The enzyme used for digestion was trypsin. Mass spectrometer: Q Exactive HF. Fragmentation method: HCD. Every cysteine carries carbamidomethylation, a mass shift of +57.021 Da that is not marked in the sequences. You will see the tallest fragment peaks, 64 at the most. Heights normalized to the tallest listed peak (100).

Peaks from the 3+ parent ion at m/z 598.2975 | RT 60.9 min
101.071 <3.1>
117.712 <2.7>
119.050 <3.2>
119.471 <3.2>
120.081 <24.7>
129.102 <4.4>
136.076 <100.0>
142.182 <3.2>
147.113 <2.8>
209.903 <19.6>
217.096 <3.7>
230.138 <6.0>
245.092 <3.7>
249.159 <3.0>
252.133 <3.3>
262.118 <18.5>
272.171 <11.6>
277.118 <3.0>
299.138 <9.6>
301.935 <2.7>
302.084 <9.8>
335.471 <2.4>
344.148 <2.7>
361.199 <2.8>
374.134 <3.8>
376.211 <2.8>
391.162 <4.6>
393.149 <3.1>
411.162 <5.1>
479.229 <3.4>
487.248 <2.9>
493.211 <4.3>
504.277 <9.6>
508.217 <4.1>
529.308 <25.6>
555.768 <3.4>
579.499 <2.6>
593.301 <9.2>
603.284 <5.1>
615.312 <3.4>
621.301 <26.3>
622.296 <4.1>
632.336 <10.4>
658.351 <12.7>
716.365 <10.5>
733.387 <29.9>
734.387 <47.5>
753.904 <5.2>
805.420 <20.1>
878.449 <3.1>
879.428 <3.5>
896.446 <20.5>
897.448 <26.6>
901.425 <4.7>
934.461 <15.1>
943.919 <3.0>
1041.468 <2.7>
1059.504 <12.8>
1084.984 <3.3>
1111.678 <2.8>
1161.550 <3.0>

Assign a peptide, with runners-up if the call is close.
- EHGSPLLYYTQQQTK (0.99)

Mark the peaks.
- Imm-Q, 101.071
- y1-H2O, 129.102
- Imm-Y, 136.076
- y1, 147.113
- b4-H2O, 393.149
- b4, 411.162
- y4-NH3, 487.248
- y4, 504.277
- b5, 508.217
- a6, 593.301
- b6-H2O, 603.284
- y5-NH3, 615.312
- b6, 621.301
- y5, 632.336
- b7-H2O, 716.365
- y6, 733.387
- b7, 734.387
- y7-H2O, 878.449
- b8-H2O, 879.428
- y7, 896.446
- b8, 897.448
- y8, 1059.504
- b10, 1161.550

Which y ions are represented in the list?
y1, y4, y5, y6, y7 and y8.

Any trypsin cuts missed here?
Count: 0.

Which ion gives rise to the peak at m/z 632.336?
m/z: 632.336 | Ion: y5 | Description: the last 5 residues (QQQTK), charge 1+

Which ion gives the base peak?
The signal at m/z 136.076 is annotated Imm-Y: the immonium ion of tyrosine.